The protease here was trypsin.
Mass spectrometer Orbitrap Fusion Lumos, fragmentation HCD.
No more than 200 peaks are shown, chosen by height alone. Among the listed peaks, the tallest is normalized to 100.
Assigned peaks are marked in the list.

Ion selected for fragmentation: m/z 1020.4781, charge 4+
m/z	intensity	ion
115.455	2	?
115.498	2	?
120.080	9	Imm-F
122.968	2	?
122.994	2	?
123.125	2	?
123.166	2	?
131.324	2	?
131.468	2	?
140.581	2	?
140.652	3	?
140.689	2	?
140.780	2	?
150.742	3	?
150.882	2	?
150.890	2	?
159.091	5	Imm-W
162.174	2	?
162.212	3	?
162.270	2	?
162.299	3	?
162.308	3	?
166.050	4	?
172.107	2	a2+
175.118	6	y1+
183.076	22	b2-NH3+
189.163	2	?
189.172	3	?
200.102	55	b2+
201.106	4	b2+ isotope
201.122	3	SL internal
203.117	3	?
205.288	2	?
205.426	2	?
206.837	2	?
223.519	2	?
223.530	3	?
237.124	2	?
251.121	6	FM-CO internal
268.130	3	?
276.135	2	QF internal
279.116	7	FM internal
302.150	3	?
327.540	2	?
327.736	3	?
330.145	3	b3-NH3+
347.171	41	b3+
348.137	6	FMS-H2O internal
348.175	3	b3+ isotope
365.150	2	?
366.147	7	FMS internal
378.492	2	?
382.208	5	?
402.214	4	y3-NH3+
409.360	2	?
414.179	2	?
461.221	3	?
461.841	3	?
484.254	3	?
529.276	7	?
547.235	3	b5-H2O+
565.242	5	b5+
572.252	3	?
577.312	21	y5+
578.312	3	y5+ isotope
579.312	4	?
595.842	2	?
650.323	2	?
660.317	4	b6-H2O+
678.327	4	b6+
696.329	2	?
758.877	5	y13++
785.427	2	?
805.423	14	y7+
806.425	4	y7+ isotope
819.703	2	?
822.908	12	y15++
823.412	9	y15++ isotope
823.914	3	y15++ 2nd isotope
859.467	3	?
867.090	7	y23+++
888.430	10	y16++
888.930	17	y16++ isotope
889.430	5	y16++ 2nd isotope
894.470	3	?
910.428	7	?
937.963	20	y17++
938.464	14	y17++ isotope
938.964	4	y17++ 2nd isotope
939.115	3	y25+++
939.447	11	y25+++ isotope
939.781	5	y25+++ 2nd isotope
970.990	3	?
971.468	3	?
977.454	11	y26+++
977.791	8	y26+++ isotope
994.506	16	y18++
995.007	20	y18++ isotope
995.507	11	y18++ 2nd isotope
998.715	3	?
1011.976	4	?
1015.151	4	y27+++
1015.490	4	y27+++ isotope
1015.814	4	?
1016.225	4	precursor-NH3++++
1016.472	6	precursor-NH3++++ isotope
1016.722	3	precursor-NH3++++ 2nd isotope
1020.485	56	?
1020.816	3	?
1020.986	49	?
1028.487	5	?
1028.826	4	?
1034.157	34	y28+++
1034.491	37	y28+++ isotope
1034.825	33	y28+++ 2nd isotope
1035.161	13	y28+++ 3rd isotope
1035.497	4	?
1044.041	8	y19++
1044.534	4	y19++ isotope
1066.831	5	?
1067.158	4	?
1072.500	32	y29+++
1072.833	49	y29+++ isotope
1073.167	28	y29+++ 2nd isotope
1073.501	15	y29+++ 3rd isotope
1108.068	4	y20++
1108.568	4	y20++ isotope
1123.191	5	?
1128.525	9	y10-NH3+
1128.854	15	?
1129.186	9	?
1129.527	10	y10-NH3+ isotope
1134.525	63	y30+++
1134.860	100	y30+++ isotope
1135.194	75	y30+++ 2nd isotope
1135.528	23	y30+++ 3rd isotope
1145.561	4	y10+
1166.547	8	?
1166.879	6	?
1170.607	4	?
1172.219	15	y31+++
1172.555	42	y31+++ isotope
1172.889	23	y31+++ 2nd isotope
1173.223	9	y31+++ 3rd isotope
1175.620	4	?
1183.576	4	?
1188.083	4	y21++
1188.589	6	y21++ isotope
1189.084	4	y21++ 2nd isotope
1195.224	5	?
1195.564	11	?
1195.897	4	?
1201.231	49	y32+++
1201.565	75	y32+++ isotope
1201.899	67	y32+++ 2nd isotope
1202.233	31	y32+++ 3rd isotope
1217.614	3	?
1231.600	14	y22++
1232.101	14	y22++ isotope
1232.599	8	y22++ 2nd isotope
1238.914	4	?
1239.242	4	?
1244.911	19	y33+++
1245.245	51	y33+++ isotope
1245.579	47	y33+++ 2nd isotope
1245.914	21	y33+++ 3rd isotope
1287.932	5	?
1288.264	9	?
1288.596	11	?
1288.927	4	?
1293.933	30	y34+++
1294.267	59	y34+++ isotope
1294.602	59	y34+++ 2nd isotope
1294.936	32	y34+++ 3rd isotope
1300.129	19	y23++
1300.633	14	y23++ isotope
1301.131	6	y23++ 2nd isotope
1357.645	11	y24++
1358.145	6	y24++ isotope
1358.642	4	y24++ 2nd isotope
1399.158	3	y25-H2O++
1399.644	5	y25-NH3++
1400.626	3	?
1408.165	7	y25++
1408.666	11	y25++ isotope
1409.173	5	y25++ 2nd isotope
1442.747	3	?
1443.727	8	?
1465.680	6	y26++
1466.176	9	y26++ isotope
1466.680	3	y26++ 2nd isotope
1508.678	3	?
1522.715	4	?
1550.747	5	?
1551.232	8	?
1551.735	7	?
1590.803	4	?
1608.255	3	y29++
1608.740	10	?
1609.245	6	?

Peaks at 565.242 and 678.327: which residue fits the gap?
The two peaks differ by 113.085; this matches leucine or isoleucine (L/I), residue mass 113.084.

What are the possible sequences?
AQFMSLWDGLDTDHSC[Carbamidomethyl]QVIVMGATNRPQDLDSAIMR
Posterior probability: 99%

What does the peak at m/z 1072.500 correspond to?
The signal at m/z 1072.500 is annotated y29+++: the last 29 residues (DGLDTDHSCQVIVMGATNRPQDLDSAIMR), charge 3+.

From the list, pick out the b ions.
b2, b3, b5 and b6.

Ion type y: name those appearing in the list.
y1, y5, y7, y10, y13, y15, y16, y17, y18, y19, y20, y21, y22, y23, y24, y25, y26, y27, y28, y29, y30, y31, y32, y33 and y34.

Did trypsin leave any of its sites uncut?
Missed cleavages: none.